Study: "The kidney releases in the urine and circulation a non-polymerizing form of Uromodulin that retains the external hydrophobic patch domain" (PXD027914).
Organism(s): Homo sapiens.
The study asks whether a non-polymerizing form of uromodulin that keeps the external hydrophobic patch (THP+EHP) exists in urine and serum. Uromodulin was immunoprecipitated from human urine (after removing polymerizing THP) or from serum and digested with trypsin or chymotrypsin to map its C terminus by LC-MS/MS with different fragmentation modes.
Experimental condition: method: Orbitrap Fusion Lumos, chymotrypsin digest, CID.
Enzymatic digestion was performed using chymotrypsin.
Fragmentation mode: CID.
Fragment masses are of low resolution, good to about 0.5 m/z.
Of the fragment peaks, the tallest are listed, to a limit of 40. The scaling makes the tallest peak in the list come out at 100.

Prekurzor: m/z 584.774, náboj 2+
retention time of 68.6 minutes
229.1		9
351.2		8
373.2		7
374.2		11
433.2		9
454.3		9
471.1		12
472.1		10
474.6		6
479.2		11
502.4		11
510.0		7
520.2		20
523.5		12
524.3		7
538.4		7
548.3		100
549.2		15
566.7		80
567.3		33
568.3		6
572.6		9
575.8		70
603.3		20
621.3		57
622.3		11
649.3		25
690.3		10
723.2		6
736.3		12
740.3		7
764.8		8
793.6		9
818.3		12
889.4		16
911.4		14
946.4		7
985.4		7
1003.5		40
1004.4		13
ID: SVAGGGGGFGAAGGF
Confidence: 99%
Modifications: none
Molecular formula: C51H73N15O17
Calculated mass: 1167.5309 Da
Intensity explained: 29%
Bond coverage: 7 of 14
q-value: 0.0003
Protein: Keratin, type II cytoskeletal 2 epidermal (KRT2, P35908)
Protein positions: 75-89
Taxon: Homo sapiens
Observed mass: 1167.533 Da
Order taken from the database: S1-A3, G7-F9, G10-A11
Fragment assignments:
- 351.2: y4+
- 479.2: y6+
- 575.8: p-H2O++
- 690.3: b9+
- 740.3: y9+
- 818.3: b11+
- 889.4: b12+
- 911.4: y12+
- 946.4: b13+
- 985.4: b14-H2O+
- 1003.5: b14+
- 1004.4: b14+ iso1